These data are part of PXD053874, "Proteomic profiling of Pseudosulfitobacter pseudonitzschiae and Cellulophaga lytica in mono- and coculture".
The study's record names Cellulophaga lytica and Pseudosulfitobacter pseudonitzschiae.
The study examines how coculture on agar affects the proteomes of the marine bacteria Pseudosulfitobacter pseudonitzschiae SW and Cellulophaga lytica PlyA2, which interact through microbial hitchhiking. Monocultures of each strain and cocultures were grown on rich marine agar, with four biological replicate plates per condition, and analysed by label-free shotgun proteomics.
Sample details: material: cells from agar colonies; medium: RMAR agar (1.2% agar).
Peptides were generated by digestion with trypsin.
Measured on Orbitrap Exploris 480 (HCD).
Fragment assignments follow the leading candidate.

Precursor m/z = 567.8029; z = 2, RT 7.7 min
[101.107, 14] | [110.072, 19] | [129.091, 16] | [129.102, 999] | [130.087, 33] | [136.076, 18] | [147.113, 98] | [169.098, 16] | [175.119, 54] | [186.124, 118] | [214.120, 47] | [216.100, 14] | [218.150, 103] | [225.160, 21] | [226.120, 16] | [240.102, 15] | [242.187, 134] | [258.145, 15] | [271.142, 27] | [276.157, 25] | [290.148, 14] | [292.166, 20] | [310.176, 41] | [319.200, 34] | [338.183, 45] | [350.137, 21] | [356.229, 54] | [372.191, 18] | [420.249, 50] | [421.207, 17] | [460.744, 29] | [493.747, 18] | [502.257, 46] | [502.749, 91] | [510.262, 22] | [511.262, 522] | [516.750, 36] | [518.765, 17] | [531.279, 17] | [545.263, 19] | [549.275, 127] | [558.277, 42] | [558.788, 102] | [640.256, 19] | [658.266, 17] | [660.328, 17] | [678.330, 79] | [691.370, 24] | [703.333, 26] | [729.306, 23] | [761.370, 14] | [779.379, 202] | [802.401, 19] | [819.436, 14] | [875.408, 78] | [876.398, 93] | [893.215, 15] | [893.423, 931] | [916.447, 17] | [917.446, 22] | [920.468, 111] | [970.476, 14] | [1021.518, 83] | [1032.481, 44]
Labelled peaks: 101.107 imm K; 129.102 y1-H2O; 130.087 y1-NH3; 147.113 y1; 216.100 int. NT; 218.150 y2; 225.160 b2-NH3; 242.187 b2; 319.200 y3; 356.229 b3; 420.249 y4; 502.257 y9-H2O++; 502.749 y9-NH3++; 511.262 y9++; 531.279 y5-H2O; 678.330 y6; 761.370 y7-H2O; 779.379 y7; 875.408 y8-H2O; 876.398 y8-NH3; 893.423 y8; 970.476 b9-H2O; 1021.518 y9
ID: IKNTEETTAK (0.99)
Molecular formula: C47H83N13O19; Calculated monoisotopic mass: 1133.5928 Da; Mass error: -1.4 ppm; Explained intensity: 74%; Cleavages seen: 8 of 9; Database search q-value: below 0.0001; Organism: Cellulophaga lytica; Order not fixed by the main ion series: none